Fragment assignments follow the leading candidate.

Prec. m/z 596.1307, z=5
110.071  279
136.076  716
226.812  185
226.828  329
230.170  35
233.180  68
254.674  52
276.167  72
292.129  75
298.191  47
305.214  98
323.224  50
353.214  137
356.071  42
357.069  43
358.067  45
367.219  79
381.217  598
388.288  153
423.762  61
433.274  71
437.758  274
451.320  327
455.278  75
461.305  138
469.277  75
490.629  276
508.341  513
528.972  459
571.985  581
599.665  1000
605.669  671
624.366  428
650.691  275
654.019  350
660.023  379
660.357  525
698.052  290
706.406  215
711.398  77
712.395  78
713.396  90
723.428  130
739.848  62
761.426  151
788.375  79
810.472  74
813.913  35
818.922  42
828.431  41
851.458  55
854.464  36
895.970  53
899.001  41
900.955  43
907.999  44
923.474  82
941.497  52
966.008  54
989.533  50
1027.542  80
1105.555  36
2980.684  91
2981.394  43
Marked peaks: Imm-H at 110.07; Imm-Y at 136.08; y2 2+ at 254.67; int(YQ) at 292.13; y3 2+ at 298.19; intact tag at 305.21; y4-H2O 2+ at 353.21; b4 2+ at 381.22; b5 2+ at 437.76; y1 at 451.32; b2 at 461.31; b7 3+ at 490.63; y2 at 508.34; b8 3+ at 528.97; b9 3+ at 571.99; b10 3+ at 605.67; b3 at 624.37; b11 3+ at 660.02; b11 3+ M+1 at 660.36; y4-NH3 at 706.41; int(YK[TMTpro]D) at 711.40; y4 at 723.43; b4 at 761.43; b10-H2O 2+ at 899.00; b10 2+ at 908.00; b11 2+ at 989.53
Likeliest peptide: [TMTpro]-GVYHLYK[TMTpro]DETYLYQSGK[TMTpro], probability 99%
Modified residues: a TMTpro tag on the N-terminus, a TMTpro tag on K7 and a TMTpro tag on K17
Molecular formula: C120[13C]21H213N25[15N]6O38
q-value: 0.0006
Order taken from the database: G1-V2, Y6-K7, L12-Y13

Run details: The proteins had been digested by trypsin. The experiment used Orbitrap Fusion Lumos as its mass spectrometer.